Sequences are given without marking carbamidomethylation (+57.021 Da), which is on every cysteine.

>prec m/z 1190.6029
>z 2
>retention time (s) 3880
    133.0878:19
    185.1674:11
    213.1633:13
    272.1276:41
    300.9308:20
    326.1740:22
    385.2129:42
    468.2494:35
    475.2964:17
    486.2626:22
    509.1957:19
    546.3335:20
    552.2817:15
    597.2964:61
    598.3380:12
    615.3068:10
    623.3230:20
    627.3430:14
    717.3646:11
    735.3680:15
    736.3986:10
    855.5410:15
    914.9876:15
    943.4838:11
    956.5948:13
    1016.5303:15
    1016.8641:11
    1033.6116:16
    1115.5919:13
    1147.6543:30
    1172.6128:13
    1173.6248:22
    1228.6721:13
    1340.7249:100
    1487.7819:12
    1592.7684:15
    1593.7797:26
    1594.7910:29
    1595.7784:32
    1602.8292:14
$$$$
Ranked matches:
1. [+43.0058]-DLLTEYDFPGDDTPVIAGSALK: highly likely, 90%
Modified residues: carbamylation on the N-terminus | Error: +18.1 ppm | Intensity explained: 51% | Cleavages seen: 11 of 21 | Order not fixed by the main ion series: D1-L2, P9-D12, P14-I16, G18-K22
Peaks accounted for: 185.17 -> int VI-CO | 213.16 -> int VI | 272.13 -> b2 | 385.21 -> b3 | 468.25 -> b4-H2O | 475.30 -> y5 | 486.26 -> b4 | 509.20 -> int TEYD | 546.33 -> y6 | 597.30 -> b5-H2O | 615.31 -> b5 | 855.54 -> y9 | 956.59 -> y10 | 1340.72 -> y14 | 1487.78 -> y15 | 1602.83 -> y16

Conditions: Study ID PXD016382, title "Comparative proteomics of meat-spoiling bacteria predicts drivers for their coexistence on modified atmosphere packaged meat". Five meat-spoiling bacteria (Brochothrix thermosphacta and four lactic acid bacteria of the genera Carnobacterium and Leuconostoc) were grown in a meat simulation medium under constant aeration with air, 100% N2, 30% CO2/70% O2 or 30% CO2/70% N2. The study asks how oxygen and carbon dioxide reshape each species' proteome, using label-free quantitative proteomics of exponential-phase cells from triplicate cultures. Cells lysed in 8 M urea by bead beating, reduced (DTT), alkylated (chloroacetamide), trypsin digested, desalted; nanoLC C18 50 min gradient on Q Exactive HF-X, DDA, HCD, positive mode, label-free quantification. Sample conditions: material: bacterial cells; medium: meat simulation medium; time: exponential growth phase. Digest: trypsin. Instrument: Q Exactive HF-X (fragmentation by HCD).